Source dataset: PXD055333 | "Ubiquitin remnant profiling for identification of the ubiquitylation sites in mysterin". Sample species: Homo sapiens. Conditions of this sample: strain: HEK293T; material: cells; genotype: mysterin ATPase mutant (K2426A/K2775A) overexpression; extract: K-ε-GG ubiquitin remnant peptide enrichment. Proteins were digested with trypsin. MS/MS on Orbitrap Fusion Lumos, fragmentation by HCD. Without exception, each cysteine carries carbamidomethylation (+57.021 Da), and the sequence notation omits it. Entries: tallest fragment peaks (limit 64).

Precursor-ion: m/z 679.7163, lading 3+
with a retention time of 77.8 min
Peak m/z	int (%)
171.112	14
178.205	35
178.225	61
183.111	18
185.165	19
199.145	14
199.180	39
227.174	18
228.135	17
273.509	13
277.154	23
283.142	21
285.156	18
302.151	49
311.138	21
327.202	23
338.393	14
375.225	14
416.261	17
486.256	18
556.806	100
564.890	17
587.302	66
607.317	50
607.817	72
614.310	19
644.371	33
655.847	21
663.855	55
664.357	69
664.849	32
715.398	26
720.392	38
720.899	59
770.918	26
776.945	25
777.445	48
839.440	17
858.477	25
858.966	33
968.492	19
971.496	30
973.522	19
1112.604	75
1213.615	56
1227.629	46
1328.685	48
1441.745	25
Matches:
1. LGVQVVITDPEK[GG]LDQIR (confident)
PTMs: a diglycine remnant of ubiquitin on K12
Elemental formula: C89H153N25O29
Monoisotopic mass: 2036.1266 Da
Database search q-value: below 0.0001
Source protein: T-complex protein 1 subunit alpha (TCP1, P17987)
Protein positions: 248-264
What each peak is:
171.112: b_2+
285.156: int(GVQ)
327.202: int(VQV)
416.261: y_3+
556.806: y_8++
644.371: y_5+
770.918: y_12++
1112.604: y_8+
1227.629: y_9+
1328.685: y_10+
Probably co-isolated: ATFYLLIGNANAAKPDLDK/3 at m/z 679.03, with y_3+ 375.225, y_5+ 587.302, y_6+ 715.398, y_12+ 1213.615